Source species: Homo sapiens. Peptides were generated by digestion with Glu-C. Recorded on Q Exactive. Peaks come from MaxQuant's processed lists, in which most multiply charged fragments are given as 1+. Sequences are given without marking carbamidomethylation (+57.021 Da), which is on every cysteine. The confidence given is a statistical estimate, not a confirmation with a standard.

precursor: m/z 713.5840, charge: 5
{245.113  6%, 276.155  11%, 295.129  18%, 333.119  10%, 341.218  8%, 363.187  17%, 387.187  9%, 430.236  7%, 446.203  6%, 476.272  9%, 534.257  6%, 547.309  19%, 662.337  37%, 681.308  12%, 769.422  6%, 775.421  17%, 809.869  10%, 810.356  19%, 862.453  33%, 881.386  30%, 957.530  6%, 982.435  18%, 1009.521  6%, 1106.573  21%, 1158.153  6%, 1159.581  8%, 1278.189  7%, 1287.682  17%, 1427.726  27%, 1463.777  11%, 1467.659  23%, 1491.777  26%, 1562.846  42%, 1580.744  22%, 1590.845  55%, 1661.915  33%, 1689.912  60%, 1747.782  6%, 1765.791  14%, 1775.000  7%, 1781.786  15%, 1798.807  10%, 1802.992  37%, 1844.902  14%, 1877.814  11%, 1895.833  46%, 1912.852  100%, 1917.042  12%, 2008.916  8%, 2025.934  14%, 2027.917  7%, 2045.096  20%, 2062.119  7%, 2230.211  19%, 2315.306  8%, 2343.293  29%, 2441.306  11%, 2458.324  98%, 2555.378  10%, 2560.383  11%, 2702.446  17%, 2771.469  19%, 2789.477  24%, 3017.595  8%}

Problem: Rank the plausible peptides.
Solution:
#1 LKRKVCGDSDKGFVVINQKGIDPFSLDALSKE, probability 99%

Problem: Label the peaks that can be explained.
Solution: 276.16 -> y2, 363.19 -> y3, 476.27 -> y4, 547.31 -> y5, 662.34 -> y6, 775.42 -> y7, 862.45 -> y8, 1009.52 -> y9, 1106.57 -> y10, 957.53 -> b8, 1159.58 -> b10, 1287.68 -> b11, 1491.78 -> b13, 1590.85 -> b14, 1689.91 -> b15, 1802.99 -> b16, 1917.04 -> b17, 2045.10 -> b18, 2230.21 -> b20, 2343.29 -> b21, 2458.32 -> b22, 2555.38 -> b23, 1278.19 -> b23^2+, 2702.45 -> b24, 2789.48 -> b25, 3017.60 -> b27, 2441.31 -> b22-NH3, 2771.47 -> b25-H2O, 1463.78 -> a13, 1562.85 -> a14, 1661.92 -> a15, 1775.00 -> a16, 2315.31 -> a21, 387.19 -> int. SLDA

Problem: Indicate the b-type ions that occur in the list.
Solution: b8, b10, b11, b13, b14, b15, b16, b17, b18, b20, b21, b22, b23, b24, b25 and b27.

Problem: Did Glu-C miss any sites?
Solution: Zero missed sites.

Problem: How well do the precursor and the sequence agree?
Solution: The expected m/z is 713.5836, making the error +0.5 ppm.